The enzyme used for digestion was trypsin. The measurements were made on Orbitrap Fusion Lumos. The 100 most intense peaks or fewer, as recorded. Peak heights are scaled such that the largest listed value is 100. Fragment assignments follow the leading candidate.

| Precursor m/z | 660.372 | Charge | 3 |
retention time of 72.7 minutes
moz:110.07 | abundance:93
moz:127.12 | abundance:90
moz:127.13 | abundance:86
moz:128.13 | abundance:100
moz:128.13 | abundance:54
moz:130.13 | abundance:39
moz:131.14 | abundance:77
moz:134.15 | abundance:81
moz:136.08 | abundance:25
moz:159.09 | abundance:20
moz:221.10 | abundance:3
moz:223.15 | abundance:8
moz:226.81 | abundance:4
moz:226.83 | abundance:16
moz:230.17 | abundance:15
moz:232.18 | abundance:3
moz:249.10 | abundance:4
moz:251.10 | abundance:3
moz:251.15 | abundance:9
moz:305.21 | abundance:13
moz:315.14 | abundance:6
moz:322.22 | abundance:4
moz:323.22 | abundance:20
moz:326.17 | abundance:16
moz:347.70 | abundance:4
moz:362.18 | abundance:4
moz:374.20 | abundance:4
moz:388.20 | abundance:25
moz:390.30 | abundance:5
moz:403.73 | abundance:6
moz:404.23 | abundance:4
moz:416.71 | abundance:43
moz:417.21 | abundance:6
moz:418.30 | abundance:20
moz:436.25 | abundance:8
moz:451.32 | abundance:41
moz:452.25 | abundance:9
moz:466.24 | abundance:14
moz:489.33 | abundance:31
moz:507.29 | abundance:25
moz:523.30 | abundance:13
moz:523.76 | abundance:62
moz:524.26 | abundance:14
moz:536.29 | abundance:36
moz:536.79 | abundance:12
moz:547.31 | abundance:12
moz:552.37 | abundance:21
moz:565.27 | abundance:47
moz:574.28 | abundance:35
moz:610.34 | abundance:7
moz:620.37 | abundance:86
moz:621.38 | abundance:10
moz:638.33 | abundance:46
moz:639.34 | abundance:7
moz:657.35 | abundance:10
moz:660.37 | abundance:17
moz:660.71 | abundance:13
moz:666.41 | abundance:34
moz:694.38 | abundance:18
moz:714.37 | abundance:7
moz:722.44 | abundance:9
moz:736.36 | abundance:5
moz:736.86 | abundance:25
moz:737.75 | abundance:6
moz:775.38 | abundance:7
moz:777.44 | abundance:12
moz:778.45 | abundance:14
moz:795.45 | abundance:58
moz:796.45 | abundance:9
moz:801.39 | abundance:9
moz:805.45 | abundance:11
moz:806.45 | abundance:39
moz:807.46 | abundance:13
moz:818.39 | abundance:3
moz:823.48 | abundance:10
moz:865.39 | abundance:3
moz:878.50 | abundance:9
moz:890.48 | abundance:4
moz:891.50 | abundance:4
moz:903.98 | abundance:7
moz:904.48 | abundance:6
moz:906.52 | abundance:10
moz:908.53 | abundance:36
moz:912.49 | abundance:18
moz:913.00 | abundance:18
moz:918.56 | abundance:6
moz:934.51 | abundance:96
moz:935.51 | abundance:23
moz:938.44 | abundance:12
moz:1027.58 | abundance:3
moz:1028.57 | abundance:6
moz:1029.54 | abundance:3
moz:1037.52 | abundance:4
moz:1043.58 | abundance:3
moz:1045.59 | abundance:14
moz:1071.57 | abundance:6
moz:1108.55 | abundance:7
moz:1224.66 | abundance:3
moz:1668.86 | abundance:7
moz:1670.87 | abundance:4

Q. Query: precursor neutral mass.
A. The m/z less the proton mass (1.00728), all multiplied by 3, is 1978.094 Da.

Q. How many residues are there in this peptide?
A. Number of residues: 11.

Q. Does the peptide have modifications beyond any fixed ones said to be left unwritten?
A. Yes, this peptide carries a TMTpro tag on the N-terminus and a TMTpro tag on K11.

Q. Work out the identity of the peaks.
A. 451.32 (y1), 552.37 (y2), 666.41 (y3), 795.45 (y4), 908.53 (y5), 1045.59 (y6), 523.30 (y6++), 418.30 (b1), 489.33 (b2), 620.37 (b3), 806.45 (b4), 934.51 (b5), 1071.57 (b6), 536.29 (b6++), 657.35 (b8++), 714.37 (b9++), 777.44 (y4-H2O), 1027.58 (y6-H2O), 1028.57 (y6-NH3), 390.30 (a1), 906.52 (a5), 1043.58 (a6), 660.37 (parent+++), 223.15 (HL-CO internal), 251.15 (HL internal), 315.14 (WQ internal), 110.07 (Imm-H), 159.09 (Imm-W), 305.21 (intact tag), 127.12 (reporter ion), 127.13 (reporter ion), 128.13 (reporter ion), 128.13 (reporter ion), 130.13 (reporter ion), 131.14 (reporter ion), 134.15 (reporter ion), 536.79 (b6++ M+1), 621.38 (b3 M+1), 660.71 (parent+++ M+1), 796.45 (y4 M+1), 807.46 (b4 M+1), 935.51 (b5 M+1)

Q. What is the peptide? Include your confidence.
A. (tmtpro)-LAMWQHLENTK(tmtpro) (0.99)

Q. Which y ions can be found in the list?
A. y1, y2, y3, y4, y5 and y6.

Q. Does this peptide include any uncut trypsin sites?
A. Zero missed sites.

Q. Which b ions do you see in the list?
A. b1, b2, b3, b4, b5, b6, b8 and b9.

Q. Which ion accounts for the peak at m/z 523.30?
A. The peak at m/z 523.30 is assigned to y6++, which represents the last 6 residues (HLENTK), charge 2+.